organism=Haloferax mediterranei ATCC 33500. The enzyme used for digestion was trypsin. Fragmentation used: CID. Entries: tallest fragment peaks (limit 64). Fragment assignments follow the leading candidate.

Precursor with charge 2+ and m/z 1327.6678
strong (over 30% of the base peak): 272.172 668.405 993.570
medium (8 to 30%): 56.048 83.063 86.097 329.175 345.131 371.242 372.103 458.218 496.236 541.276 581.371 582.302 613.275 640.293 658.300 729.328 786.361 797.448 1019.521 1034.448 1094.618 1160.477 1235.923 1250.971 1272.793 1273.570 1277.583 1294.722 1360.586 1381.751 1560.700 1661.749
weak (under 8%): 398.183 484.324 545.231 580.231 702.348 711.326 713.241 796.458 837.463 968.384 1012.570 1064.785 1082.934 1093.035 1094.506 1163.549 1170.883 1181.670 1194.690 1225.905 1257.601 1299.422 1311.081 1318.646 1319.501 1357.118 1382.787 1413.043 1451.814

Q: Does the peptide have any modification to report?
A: Yes; carbamidomethylation on C10.

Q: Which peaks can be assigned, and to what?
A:
- 272.172: y2
- 371.242: y3
- 484.324: y4
- 581.371: y5
- 668.405: y6
- 797.448: y7
- 993.570: y9
- 1094.618: y10
- 1294.722: y12
- 1381.751: y13
- 329.175: b4
- 458.218: b5
- 658.300: b7
- 729.328: b8
- 786.361: b9
- 1160.477: b12
- 1273.570: b13
- 1360.586: b14
- 1560.700: b16
- 1661.749: b17
- 640.293: b7-18
- 711.326: b8-18
- 1318.646: prec-18^2
- 86.097: imm(L/I)

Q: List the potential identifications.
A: AGSIEEAAGC[Carbamidomethyl]DVLSTVTPVESPIVPR (99%)

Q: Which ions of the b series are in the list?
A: b4, b5, b7, b8, b9, b12, b13, b14, b16 and b17.

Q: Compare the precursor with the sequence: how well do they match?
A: A theoretical m/z of 1327.6707 puts the error at -2.2 ppm.

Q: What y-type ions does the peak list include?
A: y2, y3, y4, y5, y6, y7, y9, y10, y12 and y13.